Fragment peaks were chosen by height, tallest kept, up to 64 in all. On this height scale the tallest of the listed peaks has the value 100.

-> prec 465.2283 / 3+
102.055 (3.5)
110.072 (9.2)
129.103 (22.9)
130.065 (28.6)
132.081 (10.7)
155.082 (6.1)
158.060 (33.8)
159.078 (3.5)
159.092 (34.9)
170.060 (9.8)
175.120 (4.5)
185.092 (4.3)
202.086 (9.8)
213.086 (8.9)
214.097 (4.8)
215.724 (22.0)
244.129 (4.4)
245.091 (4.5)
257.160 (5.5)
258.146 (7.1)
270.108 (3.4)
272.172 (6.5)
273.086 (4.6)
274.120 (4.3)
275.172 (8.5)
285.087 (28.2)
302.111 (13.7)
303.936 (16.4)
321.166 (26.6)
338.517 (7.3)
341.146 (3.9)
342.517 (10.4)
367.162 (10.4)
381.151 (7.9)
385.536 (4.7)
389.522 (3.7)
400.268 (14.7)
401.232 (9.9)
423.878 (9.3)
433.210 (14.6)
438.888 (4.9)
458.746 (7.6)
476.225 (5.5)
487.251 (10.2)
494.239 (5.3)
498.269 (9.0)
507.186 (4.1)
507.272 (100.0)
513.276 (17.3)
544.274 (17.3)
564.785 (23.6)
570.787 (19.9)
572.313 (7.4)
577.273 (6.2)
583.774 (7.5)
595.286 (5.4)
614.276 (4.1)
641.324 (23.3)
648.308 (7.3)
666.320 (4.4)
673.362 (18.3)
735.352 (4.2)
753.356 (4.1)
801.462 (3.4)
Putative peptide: ENHLTASPGPDQK (99%)
Formula: C58H92N18O22 | Error: -0.2 ppm | Backbone bonds with an ion: 8 of 12 | Protein: Cordon-bleu protein-like 1 (Cobll1, Q3UMF0) | Protein positions: 660-672 | Precursor neutral mass: 1392.663 Da
Assigned peaks:
102.055 (3.5) = a1
110.072 (9.2) = imm. H
129.103 (22.9) = y1-H2O
130.065 (28.6) = n/a
132.081 (10.7) = n/a
155.082 (6.1) = n/a
158.060 (33.8) = n/a
159.078 (3.5) = n/a
159.092 (34.9) = n/a
170.060 (9.8) = n/a
175.120 (4.5) = n/a
185.092 (4.3) = n/a
202.086 (9.8) = n/a
213.086 (8.9) = n/a
214.097 (4.8) = n/a
215.724 (22.0) = n/a
244.129 (4.4) = y4++
245.091 (4.5) = n/a
257.160 (5.5) = y2-H2O
258.146 (7.1) = y2-NH3
270.108 (3.4) = int. GPD
272.172 (6.5) = n/a
273.086 (4.6) = n/a
274.120 (4.3) = n/a
275.172 (8.5) = y2
285.087 (28.2) = n/a
302.111 (13.7) = n/a
303.936 (16.4) = n/a
321.166 (26.6) = y6++
338.517 (7.3) = y10+++
341.146 (3.9) = int. PDQ
342.517 (10.4) = n/a
367.162 (10.4) = int. PGPD
381.151 (7.9) = b3
385.536 (4.7) = n/a
389.522 (3.7) = n/a
400.268 (14.7) = n/a
401.232 (9.9) = n/a
423.878 (9.3) = n/a
433.210 (14.6) = n/a
438.888 (4.9) = n/a
458.746 (7.6) = n/a
476.225 (5.5) = b4-H2O
487.251 (10.2) = y4
494.239 (5.3) = b4
498.269 (9.0) = y10-H2O++
507.186 (4.1) = n/a
507.272 (100.0) = y10++
513.276 (17.3) = n/a
544.274 (17.3) = y5
564.785 (23.6) = n/a
570.787 (19.9) = n/a
572.313 (7.4) = n/a
577.273 (6.2) = b5-H2O
583.774 (7.5) = n/a
595.286 (5.4) = b5
614.276 (4.1) = n/a
641.324 (23.3) = y6
648.308 (7.3) = b6-H2O
666.320 (4.4) = b6
673.362 (18.3) = n/a
735.352 (4.2) = b7-H2O
753.356 (4.1) = b7
801.462 (3.4) = n/a

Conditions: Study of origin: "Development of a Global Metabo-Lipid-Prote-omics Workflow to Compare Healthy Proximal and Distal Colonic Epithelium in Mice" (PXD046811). Derived from Mus musculus. Experimental condition: genotype: wild type; health: healthy. Proteolytic enzyme: trypsin. The fragmentation method was HCD, and the measurements were made on Q Exactive HF-X.